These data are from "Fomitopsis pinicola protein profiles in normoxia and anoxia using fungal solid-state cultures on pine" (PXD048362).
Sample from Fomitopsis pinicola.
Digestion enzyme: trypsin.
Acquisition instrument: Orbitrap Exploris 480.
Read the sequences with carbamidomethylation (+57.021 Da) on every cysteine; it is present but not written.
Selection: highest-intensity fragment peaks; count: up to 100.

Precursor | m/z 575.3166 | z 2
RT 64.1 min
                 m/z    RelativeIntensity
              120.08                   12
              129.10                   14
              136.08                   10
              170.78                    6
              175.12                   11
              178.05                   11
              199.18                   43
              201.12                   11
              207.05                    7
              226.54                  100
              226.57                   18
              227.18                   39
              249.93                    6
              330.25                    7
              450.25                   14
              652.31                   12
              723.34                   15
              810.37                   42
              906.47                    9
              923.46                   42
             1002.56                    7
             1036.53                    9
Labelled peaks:
175.12  y_1
450.25  y_4
652.31  y_6
723.34  y_7
810.37  y_8
923.46  y_9
1036.53  y_10
227.18  b_2
199.18  a_2
201.12  int(LS)
120.08  imm(F)
Interpretation: LLLSASDAFGR
Chance of being right: 99%
Modifications: none; Elemental formula: C51H84N14O16; Error: -0.3 ppm; Share of listed intensity explained: 56%; From protein: ABC transporter domain-containing protein (FOMPIDRAFT_1030989, S8E2Q7); Position in protein: 390-400; Precursor neutral mass: 1148.619 Da; Order not fixed by the main ion series: S6-D7, A8-G10